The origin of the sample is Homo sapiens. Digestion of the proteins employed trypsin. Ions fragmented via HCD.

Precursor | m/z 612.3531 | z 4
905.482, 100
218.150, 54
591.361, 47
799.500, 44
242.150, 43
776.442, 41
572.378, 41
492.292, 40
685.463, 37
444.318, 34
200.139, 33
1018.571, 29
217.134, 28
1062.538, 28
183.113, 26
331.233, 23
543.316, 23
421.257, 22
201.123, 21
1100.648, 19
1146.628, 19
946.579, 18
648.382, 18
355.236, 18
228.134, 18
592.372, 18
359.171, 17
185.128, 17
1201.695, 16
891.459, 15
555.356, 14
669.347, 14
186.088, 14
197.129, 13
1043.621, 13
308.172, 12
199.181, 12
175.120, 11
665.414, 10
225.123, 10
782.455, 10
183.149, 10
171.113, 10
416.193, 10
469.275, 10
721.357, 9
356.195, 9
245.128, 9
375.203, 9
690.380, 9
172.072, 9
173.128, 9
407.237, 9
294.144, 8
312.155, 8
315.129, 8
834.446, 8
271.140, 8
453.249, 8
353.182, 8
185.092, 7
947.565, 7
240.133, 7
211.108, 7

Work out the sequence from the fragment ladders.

For the precursor at m/z 612.3531 in charge state 4+, the neutral mass is 2445.383 Da.

y ladder from the C-terminus, baseline water + proton = 19.018:
y2 218.150: +199.132 = a gap that could be A + K
y3 331.233: +113.083 = L/I
y4 444.318: +113.085 = L/I
y5 572.378: +128.060 = Q
y6 685.463: +113.085 = L/I
y7 799.500: +114.037 = N
y8 946.579: +147.079 = F
y9 1043.621: +97.042 = P
y10 1100.648: +57.027 = G
y11 1201.695: +101.047 = T
Taking the last y ion from MH+ leaves 1244.70 = a gap of unknown composition

The b ladder begins at 1.007 (a proton) and is read from the N-terminus:
b2 185.128: +184.121 = a gap that could be A + L/I
b4 421.257: +236.129 = a gap that could be H + V
b5 492.292: +71.035 = A
b6 591.361: +99.069 = V
b7 648.382: +57.021 = G
b8 776.442: +128.060 = Q
b9 905.482: +129.040 = E
b10 1018.571: +113.089 = L/I
b11 1146.628: +128.057 = Q

From b 1146.628, y 1201.695 and the neutral mass: 99.07 = V

These steps get as far as <184.121><236.129>AVGQELQVTGPFNLQLL<199.132>, leaving the gaps open. Read L as L or I.

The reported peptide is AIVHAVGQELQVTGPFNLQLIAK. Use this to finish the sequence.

184.121 Da is AI, whose residues add up to 184.121.
236.129 Da is VH, whose residues add up to 236.127.
199.132 Da is AK, whose residues add up to 199.132.
Its calculated mass is 2445.374 Da, and the precursor gives 2445.383.

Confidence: very high, 99%
Fragment matches:
905.482	b9+
218.150	y2+
591.361	b6+
799.500	y7+
242.150	int(LQ)
776.442	b8+
572.378	y5+
492.292	b5+
685.463	y6+
444.318	y4+
200.139	y2-H2O+
1018.571	b10+
217.134	int(PF-CO)
331.233	y3+
421.257	b4+
201.123	y2-NH3+
1100.648	y10+
1146.628	b11+
946.579	y8+
648.382	b7+
355.236	int(LQL)
228.134	int(QV)
359.171	int(PFN)
185.128	b2+
1201.695	y11+
555.356	y5-NH3+
186.088	int(GQ)
1043.621	y9+
308.172	int(VHA)
171.113	int(AV)
416.193	int(GPFN)
469.275	int(NLQL)
356.195	int(NLQ)
245.128	int(PF)
375.203	int(FNL)
315.129	int(GQE)
453.249	b9++